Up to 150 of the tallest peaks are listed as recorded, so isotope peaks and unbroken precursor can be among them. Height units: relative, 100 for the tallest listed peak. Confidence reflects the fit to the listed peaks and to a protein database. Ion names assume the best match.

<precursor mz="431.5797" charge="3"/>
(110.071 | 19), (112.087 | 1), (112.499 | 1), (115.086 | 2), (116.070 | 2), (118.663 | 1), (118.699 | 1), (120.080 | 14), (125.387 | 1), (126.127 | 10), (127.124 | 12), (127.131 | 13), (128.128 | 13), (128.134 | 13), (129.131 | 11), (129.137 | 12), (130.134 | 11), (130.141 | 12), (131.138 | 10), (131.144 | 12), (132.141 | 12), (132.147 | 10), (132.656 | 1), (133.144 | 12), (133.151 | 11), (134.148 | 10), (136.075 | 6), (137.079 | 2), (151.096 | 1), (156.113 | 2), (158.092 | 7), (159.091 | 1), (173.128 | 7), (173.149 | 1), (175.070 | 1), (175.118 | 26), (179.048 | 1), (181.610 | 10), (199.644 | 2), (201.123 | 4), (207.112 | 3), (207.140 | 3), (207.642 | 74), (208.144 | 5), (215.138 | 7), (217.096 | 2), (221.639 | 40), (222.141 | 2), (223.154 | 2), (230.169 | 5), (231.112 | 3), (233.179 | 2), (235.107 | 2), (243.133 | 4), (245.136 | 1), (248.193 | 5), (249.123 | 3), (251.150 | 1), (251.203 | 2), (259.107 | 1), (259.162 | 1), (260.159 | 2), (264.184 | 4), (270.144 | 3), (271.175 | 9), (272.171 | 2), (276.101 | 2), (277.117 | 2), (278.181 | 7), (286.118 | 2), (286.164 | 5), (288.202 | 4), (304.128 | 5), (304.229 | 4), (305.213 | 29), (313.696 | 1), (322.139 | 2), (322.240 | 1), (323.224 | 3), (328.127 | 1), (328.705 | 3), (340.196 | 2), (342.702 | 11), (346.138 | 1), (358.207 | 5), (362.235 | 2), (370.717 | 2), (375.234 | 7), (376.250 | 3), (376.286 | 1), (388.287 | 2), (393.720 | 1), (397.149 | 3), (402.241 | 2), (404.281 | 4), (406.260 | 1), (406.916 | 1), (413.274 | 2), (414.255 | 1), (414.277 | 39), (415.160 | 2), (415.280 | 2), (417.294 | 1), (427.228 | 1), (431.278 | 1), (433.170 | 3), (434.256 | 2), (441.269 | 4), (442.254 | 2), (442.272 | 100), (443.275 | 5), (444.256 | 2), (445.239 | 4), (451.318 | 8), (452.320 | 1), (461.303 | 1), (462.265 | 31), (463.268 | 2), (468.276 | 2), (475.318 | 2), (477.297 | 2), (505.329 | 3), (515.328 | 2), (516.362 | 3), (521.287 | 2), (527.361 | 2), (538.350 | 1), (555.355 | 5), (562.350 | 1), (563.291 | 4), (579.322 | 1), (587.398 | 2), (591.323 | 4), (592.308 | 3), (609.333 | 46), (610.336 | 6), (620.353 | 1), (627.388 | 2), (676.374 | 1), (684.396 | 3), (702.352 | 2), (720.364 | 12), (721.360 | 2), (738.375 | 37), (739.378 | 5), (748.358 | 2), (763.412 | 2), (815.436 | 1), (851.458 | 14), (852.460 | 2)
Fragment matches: 175.118 y1 +R, 288.202 y2 +L, 375.234 y3 +S, 462.265 y4 +S, 609.333 y5 +F, 738.375 y6 +E, 851.458 y7 +L, 442.272 b1 +[TMTpro]-H, 221.639 b1++, 555.355 b2 +L, 278.181 b2++, 684.396 b3 +E, 342.702 b3++, 158.092 y1-NH3, 271.175 y2-NH3, 358.207 y3-NH3, 444.256 y4-H2O, 445.239 y4-NH3, 591.323 y5-H2O, 592.308 y5-NH3, 720.364 y6-H2O, 414.277 a1, 527.361 a2, 173.128 internal SL-CO, 175.070 internal SS, 201.123 internal SL, 207.112 internal FS-CO, 215.138 internal LE-CO, 217.096 internal FS-H2O, 235.107 internal FS, 243.133 internal LE, 249.123 internal EF-CO, 259.107 internal EF-H2O, 277.117 internal EF, 304.128 internal FSS-H2O, 322.139 internal FSS, 110.071 Imm-H, 112.087 Imm-R-NH3, 120.080 Imm-F, 305.213 cleaved tag, 126.127 tag reporter, 127.124 tag reporter, 127.131 tag reporter, 128.128 tag reporter, 128.134 tag reporter, 129.131 tag reporter, 129.137 tag reporter, 130.134 tag reporter, 130.141 tag reporter, 131.138 tag reporter, 131.144 tag reporter, 132.141 tag reporter, 132.147 tag reporter, 133.144 tag reporter, 133.151 tag reporter, 134.148 tag reporter, 222.141 b1++ isotope, 415.280 a1 isotope, 443.275 b1 isotope, 463.268 y4 isotope, 610.336 y5 isotope, 739.378 y6 isotope, 852.460 y7 isotope
Candidate peptides:
- [TMTpro]-HLEFSSLR (high, 99%)
Modifications: a TMTpro tag on the N-terminus; Calculated monoisotopic mass: 1291.7209 Da; Error: -2.8 ppm; Explained intensity: 73%; Cleavages seen: 7 of 7; Source protein: Histone acetyltransferase p300 (EP300, Q09472); Location: 1638-1645; Species: Homo sapiens

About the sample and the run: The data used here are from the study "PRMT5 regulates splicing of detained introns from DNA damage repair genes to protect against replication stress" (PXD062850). This one is from Homo sapiens. Protein cleavage by trypsin. Measured on Orbitrap Eclipse (HCD).